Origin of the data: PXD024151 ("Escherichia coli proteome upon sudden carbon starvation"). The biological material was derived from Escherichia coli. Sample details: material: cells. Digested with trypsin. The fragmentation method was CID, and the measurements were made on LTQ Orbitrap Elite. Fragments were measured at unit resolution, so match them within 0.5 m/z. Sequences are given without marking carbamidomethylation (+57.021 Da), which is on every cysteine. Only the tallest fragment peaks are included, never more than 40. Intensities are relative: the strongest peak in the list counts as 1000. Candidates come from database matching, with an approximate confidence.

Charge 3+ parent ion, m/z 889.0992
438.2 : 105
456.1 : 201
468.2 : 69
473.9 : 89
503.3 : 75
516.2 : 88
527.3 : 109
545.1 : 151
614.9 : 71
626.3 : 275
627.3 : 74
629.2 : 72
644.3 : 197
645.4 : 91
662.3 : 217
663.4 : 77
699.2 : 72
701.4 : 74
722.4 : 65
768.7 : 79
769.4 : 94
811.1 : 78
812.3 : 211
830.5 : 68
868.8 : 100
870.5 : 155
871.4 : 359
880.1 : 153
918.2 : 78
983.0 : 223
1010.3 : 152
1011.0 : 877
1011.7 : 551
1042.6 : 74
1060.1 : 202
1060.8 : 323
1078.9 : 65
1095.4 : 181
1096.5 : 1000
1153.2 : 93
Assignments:
768.7: y14 2+
868.8: y16 2+ +IS
983.0: y18 2+ +EV
1011.0: y19 2+ +G
1060.8: y20 2+ +V
1096.5: y21 2+ +A
1153.2: y22 2+ +I
473.9: b5
545.1: b6 +A
644.3: b7 +V
701.4: b8 +G
830.5: b9 +E
1042.6: b11 +VI
456.1: b5-H2O
626.3: b7-H2O or y11 2+
812.3: y15 2+ or b9-H2O
645.4: b7 M+1
Matches:
1. DASSIAVGEVISAVDESVDATRCQ(+0.98)GK [70%]